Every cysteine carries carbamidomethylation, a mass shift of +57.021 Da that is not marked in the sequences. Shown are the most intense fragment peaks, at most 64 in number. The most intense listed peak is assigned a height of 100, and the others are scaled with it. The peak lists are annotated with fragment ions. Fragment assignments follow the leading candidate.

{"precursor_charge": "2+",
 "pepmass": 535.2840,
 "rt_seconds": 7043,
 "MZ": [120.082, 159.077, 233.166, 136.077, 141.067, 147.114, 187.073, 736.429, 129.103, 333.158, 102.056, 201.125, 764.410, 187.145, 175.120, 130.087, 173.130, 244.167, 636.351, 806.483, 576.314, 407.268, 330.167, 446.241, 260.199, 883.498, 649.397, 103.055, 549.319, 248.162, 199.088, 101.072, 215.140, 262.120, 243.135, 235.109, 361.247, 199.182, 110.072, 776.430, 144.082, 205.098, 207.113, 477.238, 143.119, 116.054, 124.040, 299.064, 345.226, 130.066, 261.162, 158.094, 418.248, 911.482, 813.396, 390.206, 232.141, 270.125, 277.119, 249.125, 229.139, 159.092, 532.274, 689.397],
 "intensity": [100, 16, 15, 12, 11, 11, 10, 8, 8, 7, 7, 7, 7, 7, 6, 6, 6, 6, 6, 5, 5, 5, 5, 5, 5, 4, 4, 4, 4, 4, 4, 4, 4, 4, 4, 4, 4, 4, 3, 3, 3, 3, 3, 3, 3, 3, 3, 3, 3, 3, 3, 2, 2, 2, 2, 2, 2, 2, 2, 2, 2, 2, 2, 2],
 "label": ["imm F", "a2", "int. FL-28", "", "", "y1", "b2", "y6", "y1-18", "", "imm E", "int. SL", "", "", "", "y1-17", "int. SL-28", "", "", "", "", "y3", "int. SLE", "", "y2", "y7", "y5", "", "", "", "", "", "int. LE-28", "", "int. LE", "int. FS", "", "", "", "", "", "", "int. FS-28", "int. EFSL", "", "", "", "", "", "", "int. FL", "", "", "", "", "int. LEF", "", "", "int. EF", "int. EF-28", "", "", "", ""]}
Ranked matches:
  GEFSLEFLK (0.99)
Mods: none
Monoisotopic mass: 1068.5492 Da
Mass error: +4.0 ppm
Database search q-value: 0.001
Taxon: Candida albicans
Order taken from the database: G1-E2, L5-E6

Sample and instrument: The biological source of the sample is Candida albicans. Experimental condition: material: isolated mitochondria; extract: FASP trypsin digest. The proteins had been digested by trypsin. Spectra were recorded on LTQ Orbitrap Elite using HCD fragmentation.